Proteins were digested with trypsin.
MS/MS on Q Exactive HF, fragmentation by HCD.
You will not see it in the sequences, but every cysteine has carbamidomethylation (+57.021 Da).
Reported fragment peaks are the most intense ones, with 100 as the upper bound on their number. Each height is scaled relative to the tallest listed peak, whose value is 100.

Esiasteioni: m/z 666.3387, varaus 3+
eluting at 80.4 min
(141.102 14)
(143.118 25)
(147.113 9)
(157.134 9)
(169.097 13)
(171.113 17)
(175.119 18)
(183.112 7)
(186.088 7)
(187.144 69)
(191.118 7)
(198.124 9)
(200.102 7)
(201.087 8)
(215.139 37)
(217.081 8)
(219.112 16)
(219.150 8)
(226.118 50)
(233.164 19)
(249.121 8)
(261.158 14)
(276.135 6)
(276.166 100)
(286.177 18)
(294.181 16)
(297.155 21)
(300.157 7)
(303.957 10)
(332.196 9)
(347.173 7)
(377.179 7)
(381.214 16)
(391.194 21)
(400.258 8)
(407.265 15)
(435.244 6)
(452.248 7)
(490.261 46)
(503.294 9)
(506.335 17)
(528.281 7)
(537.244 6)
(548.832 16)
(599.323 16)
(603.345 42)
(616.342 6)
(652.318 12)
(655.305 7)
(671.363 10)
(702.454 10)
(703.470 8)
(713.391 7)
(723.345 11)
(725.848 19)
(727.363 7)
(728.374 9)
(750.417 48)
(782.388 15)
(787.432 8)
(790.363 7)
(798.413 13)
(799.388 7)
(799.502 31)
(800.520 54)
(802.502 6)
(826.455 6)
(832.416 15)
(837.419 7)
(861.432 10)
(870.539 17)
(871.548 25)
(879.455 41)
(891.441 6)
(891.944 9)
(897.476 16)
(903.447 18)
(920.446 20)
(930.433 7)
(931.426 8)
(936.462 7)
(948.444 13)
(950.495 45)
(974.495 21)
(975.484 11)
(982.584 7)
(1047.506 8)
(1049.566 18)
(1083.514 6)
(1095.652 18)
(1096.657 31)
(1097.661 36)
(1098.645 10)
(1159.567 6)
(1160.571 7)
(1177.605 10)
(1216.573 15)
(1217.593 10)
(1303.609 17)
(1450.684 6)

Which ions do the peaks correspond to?
ion	m/z
y1	175.119
y2	276.166
y3	391.194
y4	490.261
y5	603.345
y6	750.417
y7	879.455
y8	950.495
y9	1049.566
y10	1177.605
b2	171.113
b9	948.444
b10	1047.506
b7-H2O	655.305
b9-H2O	930.433
a2	143.118
a9	920.446
VAE internal	300.157
QTF internal	377.179

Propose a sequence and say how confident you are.
GLSEGQTFQVAEFIVDTR
ID confidence: 0.99

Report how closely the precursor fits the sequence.
The calculated m/z comes out at 666.3373, for an error of +2.1 ppm.

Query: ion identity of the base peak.
The annotation at m/z 276.166 is y2, which stands for the last 2 residues (TR), charge 1+.

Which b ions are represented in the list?
b2, b9 and b10.